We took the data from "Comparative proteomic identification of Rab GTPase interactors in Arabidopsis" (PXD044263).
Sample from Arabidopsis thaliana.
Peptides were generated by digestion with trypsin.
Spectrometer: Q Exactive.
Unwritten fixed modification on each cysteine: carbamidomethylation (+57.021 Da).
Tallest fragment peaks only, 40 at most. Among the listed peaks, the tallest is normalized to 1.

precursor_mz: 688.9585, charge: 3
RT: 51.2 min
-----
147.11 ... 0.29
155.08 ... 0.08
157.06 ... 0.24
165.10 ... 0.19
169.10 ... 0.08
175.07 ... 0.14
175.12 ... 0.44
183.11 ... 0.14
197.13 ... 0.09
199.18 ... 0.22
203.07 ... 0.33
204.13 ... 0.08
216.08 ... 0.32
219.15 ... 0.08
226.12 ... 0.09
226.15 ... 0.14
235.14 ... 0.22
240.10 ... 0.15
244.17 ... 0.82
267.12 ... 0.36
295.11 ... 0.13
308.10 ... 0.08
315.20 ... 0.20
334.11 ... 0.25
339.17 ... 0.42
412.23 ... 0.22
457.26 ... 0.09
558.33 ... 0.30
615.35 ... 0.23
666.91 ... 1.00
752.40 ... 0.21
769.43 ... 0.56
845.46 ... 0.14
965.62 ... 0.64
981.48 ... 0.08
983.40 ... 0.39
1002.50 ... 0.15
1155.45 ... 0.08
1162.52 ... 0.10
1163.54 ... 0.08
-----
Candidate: SDMYVFCCSYSHNVAPK
Estimated confidence: confident
Modifications: only the fixed ones
Theoretical neutral mass: 2063.8540 Da
Precursor error: -0.1 ppm
Backbone bonds with an ion: 8 of 16
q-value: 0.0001
Marked peaks:
y2: 244.17
b2: 203.07
y1: 147.11
b3: 334.11
y7: 752.40
y3: 315.20
y9: 1002.50
y2-H2O: 226.15
a2: 175.07
y10: 1162.52